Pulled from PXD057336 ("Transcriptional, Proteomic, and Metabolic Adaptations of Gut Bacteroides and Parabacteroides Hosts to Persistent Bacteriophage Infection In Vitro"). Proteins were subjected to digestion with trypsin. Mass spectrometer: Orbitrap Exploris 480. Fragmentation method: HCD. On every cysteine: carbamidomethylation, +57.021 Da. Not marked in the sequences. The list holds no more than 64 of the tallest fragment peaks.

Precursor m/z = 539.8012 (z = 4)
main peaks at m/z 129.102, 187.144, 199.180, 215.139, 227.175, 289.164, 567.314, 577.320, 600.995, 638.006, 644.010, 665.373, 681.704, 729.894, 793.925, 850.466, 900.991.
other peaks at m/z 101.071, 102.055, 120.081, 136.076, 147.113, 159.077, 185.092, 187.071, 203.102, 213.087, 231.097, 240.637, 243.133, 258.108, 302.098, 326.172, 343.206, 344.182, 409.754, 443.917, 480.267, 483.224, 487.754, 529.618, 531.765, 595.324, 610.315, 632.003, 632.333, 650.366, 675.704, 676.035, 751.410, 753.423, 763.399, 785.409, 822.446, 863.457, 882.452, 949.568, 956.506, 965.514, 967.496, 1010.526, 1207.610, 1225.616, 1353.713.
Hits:
1) ILETIQEPREELKPHAPR [very high, 99%]
Theoretical neutral mass: 2155.1750 Da | Precursor mass error: +0.3 ppm | Cleavages seen: 11 of 17 | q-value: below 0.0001 | Taxon: Bacteroides intestinalis | Precursor neutral mass: 2155.176 Da
Peak labels: 343.206 -> y3, 480.267 -> y4, 240.637 -> y4^2, 577.320 -> y5, 289.164 -> y5^2, 409.754 -> y7^2, 665.373 -> y11^2, 443.917 -> y11^3, 729.894 -> y12^2, 793.925 -> y13^2, 529.618 -> y13^3, 850.466 -> y14^2, 567.314 -> y14^3, 900.991 -> y15^2, 600.995 -> y15^3, 965.514 -> y16^2, 644.010 -> y16^3, 681.704 -> y17^3, 227.175 -> b2, 785.409 -> y13-NH3^2, 956.506 -> y16-H2O^2, 199.180 -> a2, 187.144 -> internal TI-CO, 203.102 -> internal ET-CO, 213.087 -> internal ET-H2O, 215.139 -> internal TI, 231.097 -> internal ET, 243.133 -> internal LE, 258.108 -> internal QE, 326.172 -> internal LET-H2O, 344.182 -> internal LET, 753.423 -> internal PREELK, 101.071 -> immonium Q, 102.055 -> immonium E